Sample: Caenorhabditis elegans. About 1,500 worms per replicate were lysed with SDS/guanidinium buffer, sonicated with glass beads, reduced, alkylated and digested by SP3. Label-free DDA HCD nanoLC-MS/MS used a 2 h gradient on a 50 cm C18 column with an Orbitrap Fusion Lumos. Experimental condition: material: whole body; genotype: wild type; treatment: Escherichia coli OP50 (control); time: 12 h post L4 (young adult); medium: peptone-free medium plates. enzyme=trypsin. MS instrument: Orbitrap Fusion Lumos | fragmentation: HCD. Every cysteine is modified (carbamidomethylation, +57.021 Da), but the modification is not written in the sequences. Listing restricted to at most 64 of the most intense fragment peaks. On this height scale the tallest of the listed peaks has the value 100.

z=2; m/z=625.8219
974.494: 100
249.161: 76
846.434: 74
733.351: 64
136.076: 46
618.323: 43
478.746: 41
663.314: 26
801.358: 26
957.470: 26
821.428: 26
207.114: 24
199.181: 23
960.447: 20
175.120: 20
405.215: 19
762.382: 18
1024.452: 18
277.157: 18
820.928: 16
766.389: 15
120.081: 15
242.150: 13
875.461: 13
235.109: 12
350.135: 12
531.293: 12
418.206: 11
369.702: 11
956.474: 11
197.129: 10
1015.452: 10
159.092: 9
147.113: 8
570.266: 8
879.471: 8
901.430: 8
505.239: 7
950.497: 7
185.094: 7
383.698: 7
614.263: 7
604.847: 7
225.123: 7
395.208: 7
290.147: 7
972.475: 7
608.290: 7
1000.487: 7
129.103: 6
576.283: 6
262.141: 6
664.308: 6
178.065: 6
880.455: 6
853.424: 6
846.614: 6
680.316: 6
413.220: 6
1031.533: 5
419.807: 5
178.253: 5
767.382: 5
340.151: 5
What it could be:
1. YIQLDSLQDR	0.99
Calculated monoisotopic mass: 1249.6303 Da
Precursor mass error: -0.8 ppm
Share of listed intensity explained: 54%
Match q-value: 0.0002
Taxon: Caenorhabditis elegans
Peak annotations: 136.076 = Y immonium, 175.120 = y1, 242.150 = internal IQ, 249.161 = a2, 277.157 = b2, 290.147 = y2, 405.215 = b3, 418.206 = y3, 478.746 = y8-18^2+, 531.293 = y4, 618.323 = y5, 733.351 = y6, 846.434 = y7, 956.474 = y8-18, 957.470 = y8-17, 974.494 = y8